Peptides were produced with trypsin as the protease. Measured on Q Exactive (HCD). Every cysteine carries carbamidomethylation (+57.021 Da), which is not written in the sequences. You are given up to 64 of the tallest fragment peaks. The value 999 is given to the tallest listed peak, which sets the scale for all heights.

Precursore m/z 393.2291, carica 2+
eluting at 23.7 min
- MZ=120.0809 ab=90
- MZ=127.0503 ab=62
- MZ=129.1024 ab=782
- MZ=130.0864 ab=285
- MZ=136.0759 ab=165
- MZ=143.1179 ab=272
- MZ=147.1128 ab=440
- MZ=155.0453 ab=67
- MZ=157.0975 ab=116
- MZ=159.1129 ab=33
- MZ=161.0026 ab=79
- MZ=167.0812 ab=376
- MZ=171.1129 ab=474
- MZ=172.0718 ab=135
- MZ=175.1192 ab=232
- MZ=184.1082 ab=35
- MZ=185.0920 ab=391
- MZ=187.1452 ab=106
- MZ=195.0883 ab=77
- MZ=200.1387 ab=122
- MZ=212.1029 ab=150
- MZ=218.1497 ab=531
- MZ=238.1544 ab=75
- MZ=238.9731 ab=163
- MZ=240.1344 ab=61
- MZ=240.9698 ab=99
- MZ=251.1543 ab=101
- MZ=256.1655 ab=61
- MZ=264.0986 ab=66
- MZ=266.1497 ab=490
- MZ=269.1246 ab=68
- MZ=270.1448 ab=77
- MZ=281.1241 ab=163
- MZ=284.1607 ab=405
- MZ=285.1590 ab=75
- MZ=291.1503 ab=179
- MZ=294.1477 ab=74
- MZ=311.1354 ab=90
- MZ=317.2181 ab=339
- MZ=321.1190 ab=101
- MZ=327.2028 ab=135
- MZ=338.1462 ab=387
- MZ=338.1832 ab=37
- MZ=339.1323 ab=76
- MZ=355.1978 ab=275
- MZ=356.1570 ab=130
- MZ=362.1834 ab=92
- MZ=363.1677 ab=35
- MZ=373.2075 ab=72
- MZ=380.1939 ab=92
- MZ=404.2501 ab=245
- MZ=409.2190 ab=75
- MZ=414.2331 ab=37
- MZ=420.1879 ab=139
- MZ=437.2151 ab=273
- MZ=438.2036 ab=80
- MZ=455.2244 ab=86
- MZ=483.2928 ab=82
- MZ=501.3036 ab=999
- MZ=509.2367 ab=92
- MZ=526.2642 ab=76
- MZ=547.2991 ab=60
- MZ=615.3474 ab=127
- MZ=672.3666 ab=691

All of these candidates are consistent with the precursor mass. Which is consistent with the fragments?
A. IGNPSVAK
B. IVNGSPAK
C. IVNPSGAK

IGNPSVAK (A). Matched b and y ion counts: 10 for A, 4 for B and 4 for C.

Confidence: 0.99
Peaks accounted for: 129.10: y1-H2O | 130.09: y1-NH3 | 143.12: a2 | 147.11: y1 | 171.11: b2 | 200.14: y2-H2O | 218.15: y2 | 251.15: y5(2+) | 266.15: internal PSV-H2O | 269.12: internal GNP | 284.16: internal PSV | 285.16: b3 | 317.22: y3 | 355.20: internal PSVA | 356.16: internal GNPS | 404.25: y4 | 483.29: y5-H2O | 501.30: y5 | 615.35: y6 | 672.37: y7